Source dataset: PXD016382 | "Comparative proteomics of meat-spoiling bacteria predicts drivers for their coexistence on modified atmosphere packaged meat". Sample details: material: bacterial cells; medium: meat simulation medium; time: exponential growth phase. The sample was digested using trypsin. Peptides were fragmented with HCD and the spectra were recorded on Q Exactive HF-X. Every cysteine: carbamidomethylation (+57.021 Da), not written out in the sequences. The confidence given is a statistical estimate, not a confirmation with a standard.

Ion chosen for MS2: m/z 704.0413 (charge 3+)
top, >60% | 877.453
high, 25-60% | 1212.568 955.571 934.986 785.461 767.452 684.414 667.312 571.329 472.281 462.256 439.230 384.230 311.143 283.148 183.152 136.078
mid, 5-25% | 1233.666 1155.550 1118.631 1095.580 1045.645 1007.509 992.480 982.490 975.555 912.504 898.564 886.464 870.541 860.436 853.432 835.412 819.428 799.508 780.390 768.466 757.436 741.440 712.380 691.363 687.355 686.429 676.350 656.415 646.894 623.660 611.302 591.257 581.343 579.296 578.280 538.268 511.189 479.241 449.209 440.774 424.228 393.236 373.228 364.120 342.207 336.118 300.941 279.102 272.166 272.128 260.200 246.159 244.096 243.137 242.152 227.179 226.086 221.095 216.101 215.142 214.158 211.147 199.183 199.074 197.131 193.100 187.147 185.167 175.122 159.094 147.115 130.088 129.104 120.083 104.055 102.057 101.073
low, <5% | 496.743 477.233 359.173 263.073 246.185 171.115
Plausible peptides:
1. RSDLVITIGYDPIEYEAR (very high, 99%)
Mods: none; Explained intensity: 53%; Cleavages seen: 13 of 17; Stretches of unproven order: R1-D3, L4-V5, Y15-E16
Explained peaks:
102.06  imm. E
136.08  imm. Y
171.12  int IG
175.12  y1
183.15  int PI-CO
187.15  int IT-CO
193.10  int GY-CO
197.13  int IT-H2O
211.15  int PI
215.14  int IT
221.10  int GY
243.14  int IE
246.16  y2
272.17  int TIG
279.10  int YD
359.17  b3
384.23  b7-H2O^2
393.24  b7^2
439.23  y7^2
440.77  b8-H2O^2
449.21  int IGYD
496.74  y8^2
538.27  y4
571.33  b5
578.28  y9^2
656.42  a6
667.31  y5
684.41  b6
767.45  b7-H2O
780.39  y6
785.46  b7
860.44  y7-NH3
877.45  y7
955.57  b9
992.48  y8
1118.63  b10
1155.55  y9
1212.57  y10
1233.67  b11